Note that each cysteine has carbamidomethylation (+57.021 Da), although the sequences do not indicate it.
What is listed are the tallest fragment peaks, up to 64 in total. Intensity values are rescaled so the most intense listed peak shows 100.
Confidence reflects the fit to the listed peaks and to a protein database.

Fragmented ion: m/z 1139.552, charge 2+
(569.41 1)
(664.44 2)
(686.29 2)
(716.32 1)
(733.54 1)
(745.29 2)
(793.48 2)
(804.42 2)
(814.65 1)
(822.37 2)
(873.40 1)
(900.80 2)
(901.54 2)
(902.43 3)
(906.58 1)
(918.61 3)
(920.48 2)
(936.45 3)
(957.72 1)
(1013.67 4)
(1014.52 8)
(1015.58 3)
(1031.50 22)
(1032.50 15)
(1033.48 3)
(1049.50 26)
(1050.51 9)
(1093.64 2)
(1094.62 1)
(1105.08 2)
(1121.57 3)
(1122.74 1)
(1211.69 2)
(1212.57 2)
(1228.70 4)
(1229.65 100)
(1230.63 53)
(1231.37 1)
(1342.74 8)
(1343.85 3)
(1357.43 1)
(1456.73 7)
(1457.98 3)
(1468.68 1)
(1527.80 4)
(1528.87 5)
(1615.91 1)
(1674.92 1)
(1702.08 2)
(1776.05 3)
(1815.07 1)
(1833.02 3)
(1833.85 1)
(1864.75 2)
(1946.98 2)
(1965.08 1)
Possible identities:
- MSGAVGTFANIPPEIESYVCK(+8) 99%
Modifications: a heavy SILAC label on K21; Explained intensity: 72%; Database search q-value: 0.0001; From protein: Adenylosuccinate lyase (purB, Q99SX9); Protein positions: 180-200; Organism: Staphylococcus aureus; Precursor neutral mass: 2277.089 Da
Peaks accounted for: 664.44 [y5], 1229.65 [y10], 1342.74 [y11], 1456.73 [y12], 1527.80 [y13], 1776.05 [y15], 1833.02 [y16], 936.45 [b10], 1049.50 [b11], 804.42 [b9-H2O], 918.61 [b10-H2O], 1031.50 [b11-H2O], 1050.51 [b11+i], 1230.63 [y10+i], 1343.85 [y11+i], 1833.85 [y16+i]

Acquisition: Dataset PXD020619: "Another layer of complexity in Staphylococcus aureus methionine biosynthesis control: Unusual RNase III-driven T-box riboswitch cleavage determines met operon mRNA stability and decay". Organism: Staphylococcus aureus subsp. aureus str. Newman. Sample details: strain: Newman; material: cells; medium: chemically defined medium without methionine; treatment: methionine addition after methionine deprivation; dose: 10 mM methionine. Enzyme used for proteolysis: trypsin. Fragment tolerance: 0.5 m/z.